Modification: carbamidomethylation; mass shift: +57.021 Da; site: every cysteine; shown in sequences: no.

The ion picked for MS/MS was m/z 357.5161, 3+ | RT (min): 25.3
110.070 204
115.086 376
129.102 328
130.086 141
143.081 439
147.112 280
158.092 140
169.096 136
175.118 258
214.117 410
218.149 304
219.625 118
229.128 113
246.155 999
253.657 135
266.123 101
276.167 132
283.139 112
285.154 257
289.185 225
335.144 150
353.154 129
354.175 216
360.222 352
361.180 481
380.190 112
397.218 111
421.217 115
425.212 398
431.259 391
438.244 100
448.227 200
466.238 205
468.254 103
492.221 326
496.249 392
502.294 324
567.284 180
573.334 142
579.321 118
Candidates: {"AGHSLLMDAR": "near certain, 99%"}
PTMs: none
Calculated monoisotopic mass: 1069.5339 Da
Matched intensity: 36%
Backbone bonds with an ion: 7 of 9
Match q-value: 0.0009
Protein's organism: Homo sapiens
Stretches of unproven order: A1-H3
Annotated peaks: y2 at 246.155, y3 at 361.180, y4 at 492.221, y1 at 175.118, b5 at 466.238, Imm-H at 110.070, b5-H2O at 448.227, b4-H2O at 335.144, y1-NH3 at 158.092, b4 at 353.154, b6 at 579.321, y2-NH3 at 229.128, b3 at 266.123, a5 at 438.244

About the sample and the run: Source species: Homo sapiens. The study looks for interaction partners that may mediate oncogenesis driven by the FGFR3-TACC3 fusion in lung cancer. FLAG immunoprecipitates from A549 cells expressing FGFR3 or one of two FGFR3-TACC3 fusion variants (FTS, FTL) were analysed by label-free quantitative proteomics. Proteins were proteolysed with trypsin. Run on Orbitrap Exploris 480, fragmented with HCD.